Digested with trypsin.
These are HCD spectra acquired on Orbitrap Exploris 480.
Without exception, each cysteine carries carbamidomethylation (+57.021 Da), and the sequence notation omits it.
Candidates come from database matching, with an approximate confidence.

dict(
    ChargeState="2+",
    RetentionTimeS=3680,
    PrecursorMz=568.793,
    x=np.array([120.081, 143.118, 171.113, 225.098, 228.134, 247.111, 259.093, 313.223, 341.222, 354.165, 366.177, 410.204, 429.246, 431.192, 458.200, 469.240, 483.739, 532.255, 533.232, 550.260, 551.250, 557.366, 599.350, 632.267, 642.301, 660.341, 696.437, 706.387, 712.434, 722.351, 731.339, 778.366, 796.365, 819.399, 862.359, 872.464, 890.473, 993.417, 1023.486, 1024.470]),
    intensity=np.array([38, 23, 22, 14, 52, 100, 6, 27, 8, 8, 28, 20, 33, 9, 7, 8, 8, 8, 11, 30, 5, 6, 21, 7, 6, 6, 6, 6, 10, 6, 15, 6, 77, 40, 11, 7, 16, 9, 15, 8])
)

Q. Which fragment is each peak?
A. 247.111 [y2 +PM], 431.192 [y4 +PS], 796.365 [y8], 171.113 [b2 +GI], 228.134 [b3 +G], 341.222 [b4 +L], 706.387 [b8], 890.473 [b10 +PS], 872.464 [b10-H2O], 143.118 [a2], 313.223 [a4], 366.177 [PGPN internal], 550.260 [PGPNPS internal]

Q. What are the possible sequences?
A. GIGLPGPNPSPM [99%]

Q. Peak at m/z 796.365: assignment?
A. The identity of the m/z 796.365 peak is y8: the last 8 residues (PGPNPSPM), charge 1+.